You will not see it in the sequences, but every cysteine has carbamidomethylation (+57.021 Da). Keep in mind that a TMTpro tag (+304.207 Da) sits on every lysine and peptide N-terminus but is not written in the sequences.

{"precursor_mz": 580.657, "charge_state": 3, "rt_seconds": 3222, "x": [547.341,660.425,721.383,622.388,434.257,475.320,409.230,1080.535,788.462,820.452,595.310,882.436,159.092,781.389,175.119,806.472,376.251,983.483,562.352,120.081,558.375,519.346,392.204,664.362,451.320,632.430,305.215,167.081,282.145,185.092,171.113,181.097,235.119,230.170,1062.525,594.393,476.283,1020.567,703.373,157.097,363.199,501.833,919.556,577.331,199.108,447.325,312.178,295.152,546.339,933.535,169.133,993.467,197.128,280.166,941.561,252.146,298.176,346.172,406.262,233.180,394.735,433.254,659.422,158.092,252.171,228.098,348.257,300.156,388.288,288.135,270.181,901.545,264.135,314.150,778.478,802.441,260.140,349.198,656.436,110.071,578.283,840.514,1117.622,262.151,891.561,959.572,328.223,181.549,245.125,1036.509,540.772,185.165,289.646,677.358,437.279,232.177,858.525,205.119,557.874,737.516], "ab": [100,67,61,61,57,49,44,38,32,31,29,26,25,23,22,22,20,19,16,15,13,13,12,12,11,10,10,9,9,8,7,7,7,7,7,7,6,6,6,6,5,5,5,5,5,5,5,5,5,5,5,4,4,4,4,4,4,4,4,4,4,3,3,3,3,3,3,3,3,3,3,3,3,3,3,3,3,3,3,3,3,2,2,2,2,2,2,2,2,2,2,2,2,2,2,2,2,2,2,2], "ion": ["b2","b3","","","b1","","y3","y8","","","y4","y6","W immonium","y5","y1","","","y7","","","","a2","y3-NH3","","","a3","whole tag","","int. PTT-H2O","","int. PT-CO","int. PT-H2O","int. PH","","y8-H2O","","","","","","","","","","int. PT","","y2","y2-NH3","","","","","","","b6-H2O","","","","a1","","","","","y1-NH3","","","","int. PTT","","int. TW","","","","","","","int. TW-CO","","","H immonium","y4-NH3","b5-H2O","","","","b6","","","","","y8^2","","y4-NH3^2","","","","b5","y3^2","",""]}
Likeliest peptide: ELIPTTWWPHR (confidence 0.99)
Mods: only the fixed ones | Calculated mass: 1738.9480 Da | Cleavages seen: 10 of 10 | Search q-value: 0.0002 | Species: Mus musculus | Precursor neutral mass: 1738.949 Da | Order not fixed by the main ion series: none

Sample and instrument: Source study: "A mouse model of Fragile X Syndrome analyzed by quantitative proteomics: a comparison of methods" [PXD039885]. The biological source of the sample is Mus musculus. The sample: material: cerebellum; tmt mix: wild type and Fmr1 knockout. Cleavage enzyme: trypsin. Run on Orbitrap Eclipse, fragmented with HCD.